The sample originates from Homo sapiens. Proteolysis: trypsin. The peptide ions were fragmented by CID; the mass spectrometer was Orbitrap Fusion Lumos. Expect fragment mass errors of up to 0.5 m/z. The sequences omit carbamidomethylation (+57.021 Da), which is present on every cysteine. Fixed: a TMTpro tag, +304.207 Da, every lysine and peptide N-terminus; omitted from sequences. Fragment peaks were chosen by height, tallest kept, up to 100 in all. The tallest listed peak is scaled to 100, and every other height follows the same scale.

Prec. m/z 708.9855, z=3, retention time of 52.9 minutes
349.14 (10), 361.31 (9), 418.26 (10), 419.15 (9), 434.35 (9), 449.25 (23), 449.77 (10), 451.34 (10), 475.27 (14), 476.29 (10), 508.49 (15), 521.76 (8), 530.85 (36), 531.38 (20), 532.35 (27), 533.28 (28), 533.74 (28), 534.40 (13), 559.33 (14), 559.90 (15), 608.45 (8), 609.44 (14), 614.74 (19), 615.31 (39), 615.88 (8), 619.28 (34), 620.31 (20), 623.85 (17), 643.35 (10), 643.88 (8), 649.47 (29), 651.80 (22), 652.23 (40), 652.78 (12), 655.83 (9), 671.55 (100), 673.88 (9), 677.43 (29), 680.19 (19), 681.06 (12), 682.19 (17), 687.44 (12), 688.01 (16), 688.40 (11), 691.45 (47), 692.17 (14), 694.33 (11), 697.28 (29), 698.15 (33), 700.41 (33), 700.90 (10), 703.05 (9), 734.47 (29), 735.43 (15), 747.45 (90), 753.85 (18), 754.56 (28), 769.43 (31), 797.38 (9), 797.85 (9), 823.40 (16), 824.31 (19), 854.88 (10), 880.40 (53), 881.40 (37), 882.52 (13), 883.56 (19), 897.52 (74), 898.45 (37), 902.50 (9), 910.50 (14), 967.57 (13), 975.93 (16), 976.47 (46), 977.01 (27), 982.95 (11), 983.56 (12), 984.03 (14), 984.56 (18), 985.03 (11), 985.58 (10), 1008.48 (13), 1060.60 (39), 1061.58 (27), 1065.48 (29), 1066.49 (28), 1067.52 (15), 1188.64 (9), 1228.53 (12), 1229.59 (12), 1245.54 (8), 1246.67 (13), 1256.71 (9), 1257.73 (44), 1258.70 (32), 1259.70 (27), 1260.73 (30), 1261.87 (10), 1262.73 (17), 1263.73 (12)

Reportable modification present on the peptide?
Yes: oxidation on M14.

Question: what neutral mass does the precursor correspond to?
Computed: 2123.935 Da. Method: (m/z − 1.00728) × 3.

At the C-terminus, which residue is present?
Arginine, symbol R.

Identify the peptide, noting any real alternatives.
1) GGGGSGGYYGQGGM[Oxidation]SGGGWR | 0.99

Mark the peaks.
361.31 [y2]; 418.26 [y3]; 475.27 [y4]; 532.35 [y5]; 619.28 [y6]; 823.40 [y8]; 880.40 [y9]; 1008.48 [y10]; 1065.48 [y11]; 1228.53 [y12]; 677.43 [b6]; 734.47 [b7]; 897.52 [b8]; 1060.60 [b9]; 559.33 [b10²⁺]; 1245.54 [b11]; 652.23 [b12²⁺]; 671.55 [b13-H2O²⁺]; 649.47 [a6]; 533.28 [b4 or y11²⁺]; 735.43 [b7+i]; 881.40 [y9+i]; 898.45 [b8+i]; 1061.58 [b9+i]; 1229.59 [y12+i]

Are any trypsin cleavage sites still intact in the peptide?
The peptide contains none.

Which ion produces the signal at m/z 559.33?
Assignment for m/z 559.33: b10²⁺, i.e. the first 10 residues (GGGGSGGYYG), charge 2+.

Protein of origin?
Heterogeneous nuclear ribonucleoprotein H3 (HNRNPH3, P31942), residues 324 to 343.

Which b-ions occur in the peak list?
b6, b7, b8, b9, b10, b11 and b12.